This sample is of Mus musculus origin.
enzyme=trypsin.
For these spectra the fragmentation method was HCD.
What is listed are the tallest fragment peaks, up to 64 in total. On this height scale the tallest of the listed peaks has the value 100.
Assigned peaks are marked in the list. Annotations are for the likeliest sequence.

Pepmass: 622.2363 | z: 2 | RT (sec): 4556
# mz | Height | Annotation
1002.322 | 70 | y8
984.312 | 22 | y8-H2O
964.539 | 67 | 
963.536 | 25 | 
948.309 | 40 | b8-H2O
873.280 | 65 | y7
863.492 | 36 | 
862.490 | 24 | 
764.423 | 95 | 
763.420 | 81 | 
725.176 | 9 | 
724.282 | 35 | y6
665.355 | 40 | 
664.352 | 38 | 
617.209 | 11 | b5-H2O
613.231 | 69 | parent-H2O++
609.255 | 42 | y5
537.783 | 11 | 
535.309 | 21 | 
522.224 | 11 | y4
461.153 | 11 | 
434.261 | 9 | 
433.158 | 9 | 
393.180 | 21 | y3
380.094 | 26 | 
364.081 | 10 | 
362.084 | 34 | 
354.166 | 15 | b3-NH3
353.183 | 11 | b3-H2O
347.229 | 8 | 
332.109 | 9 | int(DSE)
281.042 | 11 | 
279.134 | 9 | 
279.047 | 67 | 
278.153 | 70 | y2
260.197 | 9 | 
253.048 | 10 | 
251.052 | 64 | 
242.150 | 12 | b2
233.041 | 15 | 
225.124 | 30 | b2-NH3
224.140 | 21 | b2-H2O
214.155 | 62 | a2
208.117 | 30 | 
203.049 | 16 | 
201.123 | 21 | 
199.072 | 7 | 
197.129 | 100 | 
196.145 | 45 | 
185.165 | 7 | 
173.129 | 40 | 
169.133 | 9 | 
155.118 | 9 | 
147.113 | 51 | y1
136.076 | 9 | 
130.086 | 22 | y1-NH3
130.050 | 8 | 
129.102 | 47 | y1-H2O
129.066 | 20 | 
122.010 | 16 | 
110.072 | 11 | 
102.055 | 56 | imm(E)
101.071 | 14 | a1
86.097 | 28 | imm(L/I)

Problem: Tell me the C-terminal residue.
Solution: Lysine, i.e. K.

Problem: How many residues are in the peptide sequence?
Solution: Its length is 10 residues.

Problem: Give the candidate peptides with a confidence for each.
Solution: QIEC(+45.99)DSEDMK 99%